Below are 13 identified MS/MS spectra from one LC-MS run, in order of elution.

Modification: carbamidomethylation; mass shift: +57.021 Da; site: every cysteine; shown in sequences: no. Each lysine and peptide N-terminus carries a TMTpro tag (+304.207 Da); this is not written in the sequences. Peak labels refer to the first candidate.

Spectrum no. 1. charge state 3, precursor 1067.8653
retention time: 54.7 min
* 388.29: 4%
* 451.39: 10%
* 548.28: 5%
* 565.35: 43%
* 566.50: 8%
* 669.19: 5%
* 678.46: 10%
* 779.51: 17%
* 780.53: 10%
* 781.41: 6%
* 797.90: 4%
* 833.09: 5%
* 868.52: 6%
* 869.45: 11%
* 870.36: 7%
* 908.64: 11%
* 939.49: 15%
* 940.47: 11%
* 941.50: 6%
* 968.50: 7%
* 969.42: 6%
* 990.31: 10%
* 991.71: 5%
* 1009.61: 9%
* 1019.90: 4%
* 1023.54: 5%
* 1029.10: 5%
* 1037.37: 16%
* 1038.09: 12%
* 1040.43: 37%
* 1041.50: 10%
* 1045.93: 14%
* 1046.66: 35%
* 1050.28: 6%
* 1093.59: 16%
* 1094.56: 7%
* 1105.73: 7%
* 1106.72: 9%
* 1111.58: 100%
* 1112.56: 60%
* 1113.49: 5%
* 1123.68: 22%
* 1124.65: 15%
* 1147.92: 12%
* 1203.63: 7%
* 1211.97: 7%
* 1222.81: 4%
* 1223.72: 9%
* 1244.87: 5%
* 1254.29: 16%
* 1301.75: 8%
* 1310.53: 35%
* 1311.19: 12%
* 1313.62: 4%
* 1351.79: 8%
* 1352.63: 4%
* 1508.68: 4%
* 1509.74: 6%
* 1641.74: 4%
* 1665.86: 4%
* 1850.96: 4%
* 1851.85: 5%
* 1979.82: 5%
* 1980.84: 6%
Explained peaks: y1 at 451.39 | y2 at 565.35 | y3 at 678.46 | y4 at 779.51 | y5 at 908.64 | y6 at 1009.61 | y7 at 1123.68 | y8 at 1222.81 | y9 at 1351.79 | y13++ at 869.45 | y16++ at 1045.93 | b5 at 868.52 | b6 at 939.49 | b8 at 1111.58 | b13++ at 833.09 | b15 at 1850.96 | b16 at 1979.82 | b16++ at 990.31 | b19++ at 1147.92 | y2-NH3 at 548.28 | y6-H2O at 991.71 | y7-H2O at 1105.73 | y7-NH3 at 1106.72 | b7-NH3 at 1023.54 | b8-H2O at 1093.59 | b22-H2O++ at 1310.53 | y16-H2O++ or y16-NH3++ at 1037.37 | b17++ or b7 at 1040.43 | y2 isotope at 566.50 | y4 isotope at 780.53 | b6 isotope at 940.47 | b8 isotope at 1112.56 | y7 isotope at 1124.65 | y9 isotope at 1352.63 | b15 isotope at 1851.85 | b16 isotope at 1980.84
Potential peptides: {"SCTQSATAPQQEADAEVNTETLNK": "secure, 99%"}
Modifications: only the fixed ones; Elemental formula: C119[13C]14H219N33[15N]4O51S; Calculated monoisotopic mass: 3200.5752 Da; Precursor mass error: -0.4 ppm; Neutral mass: 3200.574 Da

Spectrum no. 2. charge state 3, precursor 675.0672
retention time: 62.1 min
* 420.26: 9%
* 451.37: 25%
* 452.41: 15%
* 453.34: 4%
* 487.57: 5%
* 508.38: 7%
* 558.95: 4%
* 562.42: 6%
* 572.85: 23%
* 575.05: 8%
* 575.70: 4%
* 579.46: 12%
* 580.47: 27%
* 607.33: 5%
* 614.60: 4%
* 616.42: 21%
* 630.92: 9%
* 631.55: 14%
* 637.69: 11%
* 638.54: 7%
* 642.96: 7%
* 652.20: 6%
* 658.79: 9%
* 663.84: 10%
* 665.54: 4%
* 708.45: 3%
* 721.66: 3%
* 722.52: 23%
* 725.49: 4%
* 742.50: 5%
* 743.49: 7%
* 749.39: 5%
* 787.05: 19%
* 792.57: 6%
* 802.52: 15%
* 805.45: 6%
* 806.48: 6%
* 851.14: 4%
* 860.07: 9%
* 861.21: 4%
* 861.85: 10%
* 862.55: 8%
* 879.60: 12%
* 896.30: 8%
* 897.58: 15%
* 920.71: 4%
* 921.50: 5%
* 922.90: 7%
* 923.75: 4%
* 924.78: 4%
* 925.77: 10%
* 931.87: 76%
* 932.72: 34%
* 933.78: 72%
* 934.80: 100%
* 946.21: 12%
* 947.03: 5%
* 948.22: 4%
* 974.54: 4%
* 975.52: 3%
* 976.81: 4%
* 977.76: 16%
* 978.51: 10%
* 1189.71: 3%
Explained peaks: y1 at 451.37 | y2 at 580.47 | y4 at 792.57 | y5 at 879.60 | y8++ at 802.52 | b1 at 420.26 | b3++ at 508.38 | b4++ at 572.85 | b5++ at 616.42 | b7++ at 722.52 | b8++ at 787.05 | y2-H2O at 562.42 | y5-NH3 at 862.55 | b6-H2O++ at 663.84
Potential peptides: {"DKYESLVEK": "secure, 99%"}
Modifications: only the fixed ones; Elemental formula: C73[13C]21H154N14[15N]6O27; Calculated monoisotopic mass: 2022.1819 Da; Precursor mass error: -1.0 ppm; Neutral mass: 2022.180 Da

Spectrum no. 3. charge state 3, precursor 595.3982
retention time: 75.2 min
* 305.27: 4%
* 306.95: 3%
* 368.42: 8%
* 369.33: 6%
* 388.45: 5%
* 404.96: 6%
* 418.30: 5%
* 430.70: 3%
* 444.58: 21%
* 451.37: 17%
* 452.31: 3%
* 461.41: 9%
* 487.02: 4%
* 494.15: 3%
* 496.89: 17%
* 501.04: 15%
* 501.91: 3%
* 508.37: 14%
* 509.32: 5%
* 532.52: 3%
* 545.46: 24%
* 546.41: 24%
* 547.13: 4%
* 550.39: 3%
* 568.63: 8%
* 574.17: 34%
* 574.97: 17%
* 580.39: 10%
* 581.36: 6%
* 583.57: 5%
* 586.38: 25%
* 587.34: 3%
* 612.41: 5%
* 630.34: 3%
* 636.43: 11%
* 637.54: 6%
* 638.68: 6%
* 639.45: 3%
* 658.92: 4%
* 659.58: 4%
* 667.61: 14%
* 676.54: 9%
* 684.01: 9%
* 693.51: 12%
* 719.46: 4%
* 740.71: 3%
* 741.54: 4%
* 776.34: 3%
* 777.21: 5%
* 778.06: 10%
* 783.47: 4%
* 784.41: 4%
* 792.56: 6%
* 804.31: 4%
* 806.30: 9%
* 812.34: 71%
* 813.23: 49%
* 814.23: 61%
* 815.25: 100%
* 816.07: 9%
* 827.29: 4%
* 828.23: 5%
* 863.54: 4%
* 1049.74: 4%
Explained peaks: y1 at 451.37 | y2 at 580.39 | y3 at 693.51 | y4 at 792.56 | y5 at 863.54 | b3++ at 461.41 | b4++ at 496.89 | b7++ at 667.61 | y3-NH3 at 676.54 | y1 isotope at 452.31
Potential peptides: {"KALAVLEK": "probable, 90%"}
Modifications: only the fixed ones; Elemental formula: C64[13C]21H149N13[15N]6O20; Calculated monoisotopic mass: 1783.1753 Da; Precursor mass error: -1.4 ppm; Neutral mass: 1783.173 Da

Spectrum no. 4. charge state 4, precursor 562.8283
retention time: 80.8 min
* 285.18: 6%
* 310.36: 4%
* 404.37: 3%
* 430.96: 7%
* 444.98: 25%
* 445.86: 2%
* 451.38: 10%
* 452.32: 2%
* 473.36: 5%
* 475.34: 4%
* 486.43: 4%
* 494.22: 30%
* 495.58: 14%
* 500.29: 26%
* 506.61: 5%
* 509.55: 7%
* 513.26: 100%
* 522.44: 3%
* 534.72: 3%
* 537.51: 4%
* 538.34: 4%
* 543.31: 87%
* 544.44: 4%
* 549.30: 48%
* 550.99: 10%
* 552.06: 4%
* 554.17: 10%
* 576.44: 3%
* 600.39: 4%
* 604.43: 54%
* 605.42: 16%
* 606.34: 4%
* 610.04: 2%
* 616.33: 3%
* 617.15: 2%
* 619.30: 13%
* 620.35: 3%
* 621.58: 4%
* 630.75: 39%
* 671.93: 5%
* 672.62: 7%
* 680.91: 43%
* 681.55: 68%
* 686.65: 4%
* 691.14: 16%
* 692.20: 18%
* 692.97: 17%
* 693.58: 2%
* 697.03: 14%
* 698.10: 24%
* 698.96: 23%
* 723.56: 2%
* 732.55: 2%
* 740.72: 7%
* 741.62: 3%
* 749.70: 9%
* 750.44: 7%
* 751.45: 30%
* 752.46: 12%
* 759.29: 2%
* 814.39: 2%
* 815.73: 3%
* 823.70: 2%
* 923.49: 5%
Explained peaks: y1 at 451.38 | y2 at 522.44 | y3 at 619.30 | y4 at 732.55 | y8++ at 630.75 | y10++ at 749.70 | y11+++ at 549.30 | b1 at 404.37 | b2 at 475.34 | b3 at 604.43 | b4 at 751.45 | b6++ at 495.58 | b7-H2O++ at 550.99 | b5++ or y5++ at 444.98 | y9++ or b9++ at 680.91 | y1 isotope at 452.32 | b3 isotope at 605.42 | y3 isotope at 620.35 | b4 isotope at 752.46
Potential peptides: {"VAEFHTELERLPAK": "secure, 99%"}
Modifications: only the fixed ones; Elemental formula: C90[13C]14H168N22[15N]4O28; Calculated monoisotopic mass: 2247.2872 Da; Precursor mass error: -1.4 ppm; Neutral mass: 2247.284 Da

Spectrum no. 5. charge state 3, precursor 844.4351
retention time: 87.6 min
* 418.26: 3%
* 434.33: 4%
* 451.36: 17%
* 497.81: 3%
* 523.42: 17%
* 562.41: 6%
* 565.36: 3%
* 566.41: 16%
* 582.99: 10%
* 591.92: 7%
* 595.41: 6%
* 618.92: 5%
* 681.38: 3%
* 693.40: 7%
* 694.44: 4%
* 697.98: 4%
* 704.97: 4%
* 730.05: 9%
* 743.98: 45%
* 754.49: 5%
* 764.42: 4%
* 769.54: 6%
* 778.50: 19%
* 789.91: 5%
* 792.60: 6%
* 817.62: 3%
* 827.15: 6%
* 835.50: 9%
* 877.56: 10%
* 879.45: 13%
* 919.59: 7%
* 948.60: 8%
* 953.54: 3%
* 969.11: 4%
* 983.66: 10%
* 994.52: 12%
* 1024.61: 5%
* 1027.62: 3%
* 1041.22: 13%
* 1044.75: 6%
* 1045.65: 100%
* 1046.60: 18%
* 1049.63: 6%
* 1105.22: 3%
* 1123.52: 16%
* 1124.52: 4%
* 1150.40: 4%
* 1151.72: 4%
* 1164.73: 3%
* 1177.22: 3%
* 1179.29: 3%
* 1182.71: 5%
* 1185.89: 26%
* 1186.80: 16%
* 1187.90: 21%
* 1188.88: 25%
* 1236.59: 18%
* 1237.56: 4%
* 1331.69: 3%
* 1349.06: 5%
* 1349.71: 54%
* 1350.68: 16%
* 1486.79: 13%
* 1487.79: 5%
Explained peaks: y1 at 451.36 | y2 at 566.41 | y3 at 681.38 | y4 at 778.50 | y5 at 835.50 | y5++ at 418.26 | y6 at 948.60 | y7 at 1045.65 | y7++ at 523.42 | y8 at 1182.71 | y8++ at 591.92 | y10++ at 704.97 | y11++ at 769.54 | y12++ at 827.15 | y16++ at 1049.63 | b2 at 565.36 | b3 at 693.40 | b4 at 764.42 | b5 at 879.45 | b6 at 994.52 | b7 at 1123.52 | b8 at 1236.59 | b8++ at 618.92 | b9 at 1349.71 | b10 at 1486.79 | b10++ at 743.98 | b11++ at 792.60 | b13++ at 877.56 | b15++ at 983.66 | b16++ at 1041.22 | y7-H2O at 1027.62 | y8-H2O at 1164.73 | y8-H2O++ at 582.99 | b9-H2O at 1331.69 | b3 isotope at 694.44 | y7 isotope at 1046.60 | b7 isotope at 1124.52 | b8 isotope at 1237.56 | b9 isotope at 1350.68 | b10 isotope at 1487.79
Potential peptides: {"EMQADDELLHPLGPDDK": "secure, 99%"}
Modifications: only the fixed ones; Elemental formula: C97[13C]14H177N23[15N]4O37S; Calculated monoisotopic mass: 2530.2870 Da; Precursor mass error: -1.4 ppm; Neutral mass: 2530.283 Da

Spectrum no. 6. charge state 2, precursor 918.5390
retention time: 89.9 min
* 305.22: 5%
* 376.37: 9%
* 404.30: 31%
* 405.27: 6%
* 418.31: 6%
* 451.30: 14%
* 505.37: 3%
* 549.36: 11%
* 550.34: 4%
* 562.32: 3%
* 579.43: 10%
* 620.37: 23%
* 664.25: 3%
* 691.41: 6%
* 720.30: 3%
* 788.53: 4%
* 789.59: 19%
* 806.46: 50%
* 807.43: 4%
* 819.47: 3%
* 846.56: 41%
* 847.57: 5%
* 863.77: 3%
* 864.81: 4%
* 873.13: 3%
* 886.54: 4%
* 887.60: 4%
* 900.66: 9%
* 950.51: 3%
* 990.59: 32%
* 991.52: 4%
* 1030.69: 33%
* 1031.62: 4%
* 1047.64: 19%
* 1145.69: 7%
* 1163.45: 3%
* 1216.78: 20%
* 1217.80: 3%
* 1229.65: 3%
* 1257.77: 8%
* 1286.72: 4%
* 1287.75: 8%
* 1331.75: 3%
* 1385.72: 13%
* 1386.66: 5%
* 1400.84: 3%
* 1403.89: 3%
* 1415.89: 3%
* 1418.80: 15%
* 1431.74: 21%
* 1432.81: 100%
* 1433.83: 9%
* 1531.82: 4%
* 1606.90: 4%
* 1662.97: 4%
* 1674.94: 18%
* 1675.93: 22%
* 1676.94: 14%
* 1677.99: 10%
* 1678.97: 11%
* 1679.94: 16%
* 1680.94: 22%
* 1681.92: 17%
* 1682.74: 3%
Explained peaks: y1 at 451.30 | y2 at 579.43 | y4 at 789.59 | y5 at 846.56 | y7 at 1030.69 | y8 at 1145.69 | y9 at 1216.78 | y10 at 1331.75 | y11 at 1418.80 | b1 at 418.31 | b2 at 505.37 | b3 at 620.37 | b4 at 691.41 | b5 at 806.46 | b7 at 990.59 | b8 at 1047.64 | b10 at 1257.77 | b11 at 1385.72 | y2-NH3 at 562.32 | y6-NH3 at 900.66 | y11-H2O at 1400.84 | b5-H2O at 788.53 | a10 at 1229.65 | b5 isotope at 807.43 | y5 isotope at 847.57 | b7 isotope at 991.52 | y7 isotope at 1031.62 | y9 isotope at 1217.80 | b11 isotope at 1386.66
Potential peptides: {"LSDADLAGPLQK": "secure, 99%"}
Modifications: only the fixed ones; Elemental formula: C69[13C]14H140N16[15N]4O25; Calculated monoisotopic mass: 1835.0650 Da; Precursor mass error: -0.8 ppm; Neutral mass: 1835.063 Da

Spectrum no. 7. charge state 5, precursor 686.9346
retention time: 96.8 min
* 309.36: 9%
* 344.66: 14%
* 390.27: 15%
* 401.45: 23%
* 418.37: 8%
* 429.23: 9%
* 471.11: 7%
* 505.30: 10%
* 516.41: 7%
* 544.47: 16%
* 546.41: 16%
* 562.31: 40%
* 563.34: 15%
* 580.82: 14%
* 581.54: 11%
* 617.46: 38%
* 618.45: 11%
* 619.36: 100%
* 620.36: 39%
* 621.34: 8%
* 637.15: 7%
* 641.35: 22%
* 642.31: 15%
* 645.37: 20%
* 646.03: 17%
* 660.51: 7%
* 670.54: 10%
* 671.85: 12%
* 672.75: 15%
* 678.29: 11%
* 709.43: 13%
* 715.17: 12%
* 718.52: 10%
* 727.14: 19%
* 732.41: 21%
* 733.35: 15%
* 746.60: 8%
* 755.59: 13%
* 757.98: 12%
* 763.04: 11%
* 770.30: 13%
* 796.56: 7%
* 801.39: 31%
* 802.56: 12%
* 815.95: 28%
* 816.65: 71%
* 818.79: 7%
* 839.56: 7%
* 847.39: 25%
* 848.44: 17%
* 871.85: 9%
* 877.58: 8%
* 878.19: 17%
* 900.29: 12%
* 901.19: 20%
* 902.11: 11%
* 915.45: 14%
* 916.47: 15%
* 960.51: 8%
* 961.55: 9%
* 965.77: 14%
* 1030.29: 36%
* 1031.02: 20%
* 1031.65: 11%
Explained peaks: y4 at 390.27 | y5 at 505.30 | y6 at 562.31 | y7 at 619.36 | y8 at 732.41 | y9 at 847.39 | y10 at 960.51 | y19++ at 901.19 | b1 at 418.37 | b2 at 546.41 | b3 at 617.46 | b7 at 1031.65 | b7++ at 516.41 | b13++ at 815.95 | b16++ at 965.77 | b17++ at 1030.29 | a4 at 660.51 | y6 isotope at 563.34 | b3 isotope at 618.45 | y7 isotope at 620.36 | y9 isotope at 848.44
Potential peptides: {"LQAALDDEEAGGRPAMEPGNGSLDLGGDSAGR": "secure, 99%"}
Modifications: only the fixed ones; Elemental formula: C134[13C]7H229N41[15N]2O54S; Calculated monoisotopic mass: 3429.6391 Da; Precursor mass error: -0.7 ppm; Neutral mass: 3429.637 Da

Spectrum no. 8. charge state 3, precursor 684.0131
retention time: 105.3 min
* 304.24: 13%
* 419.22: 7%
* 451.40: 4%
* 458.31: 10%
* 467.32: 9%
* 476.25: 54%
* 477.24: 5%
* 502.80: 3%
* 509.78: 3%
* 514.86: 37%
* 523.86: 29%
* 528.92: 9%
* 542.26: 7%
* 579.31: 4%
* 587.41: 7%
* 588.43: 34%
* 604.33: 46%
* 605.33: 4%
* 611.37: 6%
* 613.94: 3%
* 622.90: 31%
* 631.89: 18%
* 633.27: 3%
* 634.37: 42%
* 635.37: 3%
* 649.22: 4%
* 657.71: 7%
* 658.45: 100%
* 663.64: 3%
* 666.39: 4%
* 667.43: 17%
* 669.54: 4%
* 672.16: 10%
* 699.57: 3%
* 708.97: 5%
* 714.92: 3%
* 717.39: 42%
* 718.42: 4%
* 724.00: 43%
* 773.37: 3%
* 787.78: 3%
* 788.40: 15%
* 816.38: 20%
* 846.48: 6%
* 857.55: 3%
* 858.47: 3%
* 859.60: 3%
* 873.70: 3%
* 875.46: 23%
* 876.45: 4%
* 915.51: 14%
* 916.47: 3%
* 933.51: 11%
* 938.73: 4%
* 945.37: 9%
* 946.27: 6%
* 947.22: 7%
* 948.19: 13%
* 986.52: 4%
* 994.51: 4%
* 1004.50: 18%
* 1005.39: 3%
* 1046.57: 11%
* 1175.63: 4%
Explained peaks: y2 at 304.24 | y3 at 419.22 | y4 at 476.25 | y5 at 604.33 | y6 at 717.39 | y7 at 788.40 | y8 at 875.46 | y9 at 1004.50 | y9++ at 502.80 | y13++ at 708.97 | b3 at 634.37 | b5 at 846.48 | b6 at 933.51 | b6++ at 467.32 | b7 at 1046.57 | b7++ at 523.86 | b8 at 1175.63 | b8++ at 588.43 | b9++ at 631.89 | b10++ at 667.43 | b11++ at 724.00 | b13++ at 816.38 | y9-H2O at 986.52 | b6-H2O at 915.51 | b8-H2O++ at 579.31 | b9-H2O++ at 622.90 | b10-H2O++ at 658.45 | b11-H2O++ at 714.92 | y4-H2O or b6-H2O++ at 458.31 | y4 isotope at 477.24 | y5 isotope at 605.33 | b3 isotope at 635.37 | y6 isotope at 718.42 | y8 isotope at 876.45 | b6-H2O isotope at 916.47 | y9 isotope at 1005.39
Potential peptides: {"SELPDSIESALQGDER": "secure, 99%"}
Modifications: only the fixed ones; Elemental formula: C79[13C]7H141N21[15N]2O34; Calculated monoisotopic mass: 2049.0187 Da; Precursor mass error: -0.6 ppm; Neutral mass: 2049.017 Da

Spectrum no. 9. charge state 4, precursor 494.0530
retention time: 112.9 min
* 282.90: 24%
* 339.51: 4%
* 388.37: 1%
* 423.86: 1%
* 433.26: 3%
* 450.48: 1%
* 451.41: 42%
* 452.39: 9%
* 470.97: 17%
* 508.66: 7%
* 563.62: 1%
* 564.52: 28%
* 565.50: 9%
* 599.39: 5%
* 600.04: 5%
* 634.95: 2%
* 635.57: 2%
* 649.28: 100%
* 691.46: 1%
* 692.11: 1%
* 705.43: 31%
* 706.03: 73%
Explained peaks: y1 at 451.41 | y2 at 564.52 | y2++ at 282.90 | y3++ at 339.51 | b8++ at 599.39 | b9++ at 649.28 | b10++ at 705.43 | y1-H2O at 433.26 | y1 isotope at 452.39 | y2 isotope at 565.50
Potential peptides: {"LLGHEVEDVIIK": "probable, 90%"}
Modifications: only the fixed ones; Elemental formula: C78[13C]14H155N17[15N]4O25; Calculated monoisotopic mass: 1972.1854 Da; Precursor mass error: -1.3 ppm; Neutral mass: 1972.183 Da

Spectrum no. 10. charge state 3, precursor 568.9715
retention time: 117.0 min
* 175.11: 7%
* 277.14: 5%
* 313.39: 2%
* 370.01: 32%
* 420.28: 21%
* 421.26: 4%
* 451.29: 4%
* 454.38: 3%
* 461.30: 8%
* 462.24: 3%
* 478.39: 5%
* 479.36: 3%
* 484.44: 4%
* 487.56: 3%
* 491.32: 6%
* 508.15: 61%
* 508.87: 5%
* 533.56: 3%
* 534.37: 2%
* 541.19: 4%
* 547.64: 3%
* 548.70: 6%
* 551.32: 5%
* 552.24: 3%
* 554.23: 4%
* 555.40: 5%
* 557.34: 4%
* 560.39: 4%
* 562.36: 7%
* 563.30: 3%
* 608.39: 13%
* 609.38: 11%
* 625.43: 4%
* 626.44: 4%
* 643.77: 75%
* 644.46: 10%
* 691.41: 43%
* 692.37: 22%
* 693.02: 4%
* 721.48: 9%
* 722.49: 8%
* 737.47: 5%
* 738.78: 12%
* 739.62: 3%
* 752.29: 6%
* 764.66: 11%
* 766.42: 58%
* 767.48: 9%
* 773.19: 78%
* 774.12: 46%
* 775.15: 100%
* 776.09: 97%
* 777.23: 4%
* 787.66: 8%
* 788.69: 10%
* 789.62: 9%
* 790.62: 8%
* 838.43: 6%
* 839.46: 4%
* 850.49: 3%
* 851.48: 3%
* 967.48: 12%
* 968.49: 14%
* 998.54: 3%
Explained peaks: y1 at 175.11 | y3 at 478.39 | y4 at 625.43 | y5++ at 370.01 | y7++ at 508.15 | y10++ at 643.77 | b1 at 420.28 | b2 at 491.32 | b3 at 562.36 | b4 at 691.41 | b5 at 838.43 | b6 at 967.48 | b6++ at 484.44 | y3-NH3 at 461.30 | y5-NH3 at 721.48 | b1 isotope at 421.26 | y3-NH3 isotope at 462.24 | b3 isotope at 563.30 | b4 isotope at 692.37
Potential peptides: {"DAAEFELFFRR": "secure, 99%"}
Modifications: only the fixed ones; Elemental formula: C73[13C]7H118N18[15N]2O21; Calculated monoisotopic mass: 1703.8956 Da; Precursor mass error: -1.7 ppm; Neutral mass: 1703.893 Da

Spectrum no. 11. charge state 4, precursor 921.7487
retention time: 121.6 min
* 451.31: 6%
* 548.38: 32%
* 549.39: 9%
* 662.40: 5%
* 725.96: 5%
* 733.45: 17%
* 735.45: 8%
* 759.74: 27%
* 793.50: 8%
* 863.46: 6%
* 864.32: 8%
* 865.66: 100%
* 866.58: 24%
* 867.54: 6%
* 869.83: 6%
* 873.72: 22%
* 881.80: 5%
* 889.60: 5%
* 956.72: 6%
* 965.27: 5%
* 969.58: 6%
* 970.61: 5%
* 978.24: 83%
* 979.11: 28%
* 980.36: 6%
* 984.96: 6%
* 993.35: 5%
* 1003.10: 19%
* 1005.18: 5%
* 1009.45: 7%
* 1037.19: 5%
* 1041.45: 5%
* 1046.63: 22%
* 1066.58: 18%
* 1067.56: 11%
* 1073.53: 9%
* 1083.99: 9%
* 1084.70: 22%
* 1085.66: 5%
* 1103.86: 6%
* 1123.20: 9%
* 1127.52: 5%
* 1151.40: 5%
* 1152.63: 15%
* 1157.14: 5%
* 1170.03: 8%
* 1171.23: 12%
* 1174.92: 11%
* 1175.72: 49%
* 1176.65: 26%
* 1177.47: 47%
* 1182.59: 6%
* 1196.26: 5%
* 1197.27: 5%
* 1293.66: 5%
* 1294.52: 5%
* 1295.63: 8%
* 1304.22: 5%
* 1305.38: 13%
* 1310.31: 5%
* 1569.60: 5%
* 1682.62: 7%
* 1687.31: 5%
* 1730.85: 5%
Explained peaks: y1 at 451.31 | y2 at 548.38 | y4 at 793.50 | y5 at 956.72 | y7++ at 759.74 | y9++ at 865.66 | y12++ at 1196.26 | y14+++ at 873.72 | y20+++ at 1103.86 | b4 at 733.45 | b7 at 1066.58 | b9 at 1293.66 | b12++ at 978.24 | b14++ at 1083.99 | b19+++ at 1046.63 | y3-NH3 at 662.40 | a8 at 1152.63 | y2 isotope at 549.39 | b7 isotope at 1067.56 | b9 isotope at 1294.52
Potential peptides: {"ALEDFADNIKNDPDKEYNMPK": "secure, 99%"}
Modifications: only the fixed ones; Elemental formula: C139[13C]28H263N31[15N]8O50S; Calculated monoisotopic mass: 3682.9659 Da; Precursor mass error: -0.1 ppm; Neutral mass: 3682.966 Da

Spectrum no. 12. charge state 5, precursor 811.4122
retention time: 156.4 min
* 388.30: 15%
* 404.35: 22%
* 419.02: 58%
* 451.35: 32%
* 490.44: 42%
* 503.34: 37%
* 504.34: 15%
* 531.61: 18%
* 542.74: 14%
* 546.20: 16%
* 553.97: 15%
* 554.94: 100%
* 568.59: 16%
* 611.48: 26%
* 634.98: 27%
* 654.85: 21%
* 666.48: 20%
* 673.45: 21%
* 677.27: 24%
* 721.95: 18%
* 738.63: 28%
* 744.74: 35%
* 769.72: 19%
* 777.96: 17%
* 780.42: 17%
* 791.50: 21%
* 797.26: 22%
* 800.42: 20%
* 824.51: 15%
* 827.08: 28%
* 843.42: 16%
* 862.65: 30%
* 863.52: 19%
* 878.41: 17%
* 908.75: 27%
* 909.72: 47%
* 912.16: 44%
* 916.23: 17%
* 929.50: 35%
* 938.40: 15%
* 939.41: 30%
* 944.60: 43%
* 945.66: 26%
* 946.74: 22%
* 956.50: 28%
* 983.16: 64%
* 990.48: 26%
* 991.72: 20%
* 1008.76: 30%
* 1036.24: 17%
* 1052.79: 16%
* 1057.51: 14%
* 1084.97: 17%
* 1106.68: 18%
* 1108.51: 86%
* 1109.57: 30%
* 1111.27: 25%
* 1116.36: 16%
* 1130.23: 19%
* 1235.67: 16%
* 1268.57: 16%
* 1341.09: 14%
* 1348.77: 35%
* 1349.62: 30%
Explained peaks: y6 at 797.26 | y10 at 1268.57 | y10++ at 634.98 | y14++ at 1008.76 | y16++ at 1116.36 | y16+++ at 744.74 | b1 at 404.35 | b2 at 503.34 | b3 at 666.48 | b5 at 780.42 | b8++ at 490.44 | b16++ at 912.16 | y9++ or b9++ at 554.94 | y20+++ or b15++ at 862.65 | y12++ or b7 at 908.75 | y9 or b9 at 1108.51 | b2 isotope at 504.34
Potential peptides: {"VVYGGGAAEISCALAVSQEADKCPTLEQYAMR": "probable, 90%"}
Modifications: only the fixed ones; Elemental formula: C162[13C]14H284N42[15N]4O56S3; Calculated monoisotopic mass: 4052.0303 Da; Precursor mass error: -1.4 ppm; Neutral mass: 4052.025 Da

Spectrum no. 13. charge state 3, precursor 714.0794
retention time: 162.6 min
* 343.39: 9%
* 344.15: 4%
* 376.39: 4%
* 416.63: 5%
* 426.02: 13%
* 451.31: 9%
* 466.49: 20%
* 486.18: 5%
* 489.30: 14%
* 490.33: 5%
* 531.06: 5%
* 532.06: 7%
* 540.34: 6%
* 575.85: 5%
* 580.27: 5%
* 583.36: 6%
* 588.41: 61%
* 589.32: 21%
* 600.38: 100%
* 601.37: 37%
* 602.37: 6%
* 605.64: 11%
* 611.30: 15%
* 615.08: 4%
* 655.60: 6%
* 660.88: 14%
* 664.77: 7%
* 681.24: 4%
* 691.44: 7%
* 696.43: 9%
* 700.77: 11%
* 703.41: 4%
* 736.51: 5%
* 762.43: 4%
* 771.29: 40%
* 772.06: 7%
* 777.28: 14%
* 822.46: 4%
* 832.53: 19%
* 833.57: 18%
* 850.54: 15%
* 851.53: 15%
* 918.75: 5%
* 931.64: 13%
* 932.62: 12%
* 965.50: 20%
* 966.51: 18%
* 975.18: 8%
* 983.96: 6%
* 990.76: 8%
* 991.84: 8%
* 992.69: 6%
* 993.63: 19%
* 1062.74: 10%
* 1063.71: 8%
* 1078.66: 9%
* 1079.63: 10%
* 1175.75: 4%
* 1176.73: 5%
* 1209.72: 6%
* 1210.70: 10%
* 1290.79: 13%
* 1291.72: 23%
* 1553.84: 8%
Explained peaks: y5 at 600.38 | y7 at 850.54 | y7++ at 426.02 | y8 at 965.50 | y9 at 1078.66 | y10 at 1209.72 | y10++ at 605.64 | y13++ at 777.28 | b1 at 376.39 | b2 at 489.30 | b4++ at 343.39 | b5 at 832.53 | b6 at 931.64 | b6++ at 466.49 | b7 at 1062.74 | b8 at 1175.75 | b9 at 1290.79 | b11++ at 771.29 | y6-NH3 at 696.43 | y11-NH3 at 1291.72 | b3 or b8++ at 588.41 | b2 isotope at 490.33 | y5 isotope at 601.37 | b7 isotope at 1063.71
Potential peptides: {"ALVPFVMIDHIPNTIR": "secure, 99%"}
Modifications: only the fixed ones; Elemental formula: C93[13C]7H163N23[15N]2O24S; Calculated monoisotopic mass: 2139.2199 Da; Precursor mass error: -1.7 ppm; Neutral mass: 2139.216 Da

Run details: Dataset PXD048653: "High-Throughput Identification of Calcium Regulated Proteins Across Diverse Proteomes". The sample analysed here came from Homo sapiens. Cleavage enzyme: trypsin. The measurements used Orbitrap Eclipse as the mass spectrometer and CID for fragmentation. Expect fragment mass errors of up to 0.5 m/z.